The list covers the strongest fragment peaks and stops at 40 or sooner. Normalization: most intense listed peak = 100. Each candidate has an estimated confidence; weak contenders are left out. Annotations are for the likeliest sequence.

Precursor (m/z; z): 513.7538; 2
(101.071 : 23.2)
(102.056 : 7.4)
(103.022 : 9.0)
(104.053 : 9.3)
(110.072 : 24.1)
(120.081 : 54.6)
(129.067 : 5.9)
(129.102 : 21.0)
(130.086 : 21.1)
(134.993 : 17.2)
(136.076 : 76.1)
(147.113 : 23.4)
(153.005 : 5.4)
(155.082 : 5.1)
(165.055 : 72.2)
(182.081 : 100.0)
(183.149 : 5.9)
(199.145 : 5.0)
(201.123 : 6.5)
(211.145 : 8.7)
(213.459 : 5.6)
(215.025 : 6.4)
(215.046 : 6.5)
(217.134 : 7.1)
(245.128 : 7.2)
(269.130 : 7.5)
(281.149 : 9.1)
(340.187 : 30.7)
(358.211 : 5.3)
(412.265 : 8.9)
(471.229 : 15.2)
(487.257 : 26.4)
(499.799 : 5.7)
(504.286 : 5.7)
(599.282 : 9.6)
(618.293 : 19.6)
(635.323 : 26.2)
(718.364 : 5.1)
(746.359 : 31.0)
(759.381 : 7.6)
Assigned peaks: y1 at 182.081, y2 at 281.149, b2 at 245.128, b3 at 358.211, b4 at 487.257, b5 at 618.293, b6 at 746.359, a2 at 217.134, int PL-CO at 183.149, int PL at 211.145, int PLE at 340.187, int PLEM at 471.229, int PLEMQ at 599.282, imm(Q) at 101.071, imm(E) at 102.056, imm(M) at 104.053, imm(F) at 120.081, imm(Y) at 136.076
Sequence: FPLEMQVY
Certainty: very high
Other contenders: nothing close
Elemental formula: C49H71N9O13S | Calculated mass: 1025.4892 Da | Precursor error: +3.7 ppm | Intensity explained: 60% | Backbone bonds with an ion: 6 of 7 | Protein: Receptor-type tyrosine-protein phosphatase zeta (Ptprz1, B9EKR1) | Residues: 149-156 | Protein's organism: Mus musculus | Measured neutral mass: 1025.493 Da

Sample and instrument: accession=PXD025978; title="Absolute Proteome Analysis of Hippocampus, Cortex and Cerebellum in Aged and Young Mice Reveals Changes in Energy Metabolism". The sample material stems from Mus musculus. Experimental condition: strain: C57BL/10J; extract: SDS lysate, MED FASP LysC and trypsin digest. Peptides were produced with trypsin as the protease. Note that the data were acquired on Q Exactive HF with HCD fragmentation.